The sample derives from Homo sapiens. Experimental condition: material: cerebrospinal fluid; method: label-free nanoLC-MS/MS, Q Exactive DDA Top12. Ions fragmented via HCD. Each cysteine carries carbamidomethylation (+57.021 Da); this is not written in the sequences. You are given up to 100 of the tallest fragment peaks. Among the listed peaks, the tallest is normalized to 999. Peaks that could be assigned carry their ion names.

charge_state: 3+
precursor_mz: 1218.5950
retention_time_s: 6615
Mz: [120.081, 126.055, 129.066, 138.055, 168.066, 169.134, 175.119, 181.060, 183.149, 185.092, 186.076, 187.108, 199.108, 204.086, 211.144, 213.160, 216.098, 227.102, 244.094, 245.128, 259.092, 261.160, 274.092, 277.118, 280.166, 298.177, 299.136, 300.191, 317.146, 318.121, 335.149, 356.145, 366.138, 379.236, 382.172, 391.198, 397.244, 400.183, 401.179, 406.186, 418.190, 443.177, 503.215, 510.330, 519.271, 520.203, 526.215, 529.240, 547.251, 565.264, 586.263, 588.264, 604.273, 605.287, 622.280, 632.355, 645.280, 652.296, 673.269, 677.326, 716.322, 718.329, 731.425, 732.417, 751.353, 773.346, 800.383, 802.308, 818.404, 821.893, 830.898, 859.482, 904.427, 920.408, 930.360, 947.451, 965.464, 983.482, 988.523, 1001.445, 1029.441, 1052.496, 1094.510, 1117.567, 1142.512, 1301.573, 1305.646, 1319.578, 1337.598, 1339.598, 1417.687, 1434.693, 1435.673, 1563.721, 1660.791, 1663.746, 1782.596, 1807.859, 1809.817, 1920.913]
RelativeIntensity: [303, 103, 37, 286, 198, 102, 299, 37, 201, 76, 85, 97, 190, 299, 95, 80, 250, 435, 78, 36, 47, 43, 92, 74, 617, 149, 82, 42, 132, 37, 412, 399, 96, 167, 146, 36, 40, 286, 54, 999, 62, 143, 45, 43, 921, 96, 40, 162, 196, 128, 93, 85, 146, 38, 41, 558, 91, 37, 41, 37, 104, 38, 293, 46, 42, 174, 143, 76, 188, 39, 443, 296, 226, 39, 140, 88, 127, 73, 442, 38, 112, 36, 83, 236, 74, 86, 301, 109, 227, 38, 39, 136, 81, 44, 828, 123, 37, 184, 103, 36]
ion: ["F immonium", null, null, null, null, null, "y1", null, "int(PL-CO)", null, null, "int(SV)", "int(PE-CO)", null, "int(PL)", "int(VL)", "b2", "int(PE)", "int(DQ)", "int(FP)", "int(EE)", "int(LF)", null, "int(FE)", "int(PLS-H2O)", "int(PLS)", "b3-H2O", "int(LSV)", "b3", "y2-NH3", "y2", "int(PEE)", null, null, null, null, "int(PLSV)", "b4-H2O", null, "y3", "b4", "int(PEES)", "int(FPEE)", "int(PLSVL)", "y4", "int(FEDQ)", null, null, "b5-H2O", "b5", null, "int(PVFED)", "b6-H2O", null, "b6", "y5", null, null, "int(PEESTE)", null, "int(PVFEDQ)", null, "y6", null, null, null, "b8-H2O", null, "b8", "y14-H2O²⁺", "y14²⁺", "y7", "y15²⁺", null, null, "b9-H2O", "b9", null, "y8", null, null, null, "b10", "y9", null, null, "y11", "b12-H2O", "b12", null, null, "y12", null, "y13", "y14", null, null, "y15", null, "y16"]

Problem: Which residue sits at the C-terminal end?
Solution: Arginine, symbol R.

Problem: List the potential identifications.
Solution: SQTTFGPVFEDQPLSVLFPEESTEEQVLLACR
How sure: 99%

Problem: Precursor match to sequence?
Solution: The m/z should be 1218.5942 in theory, so the error is +0.7 ppm.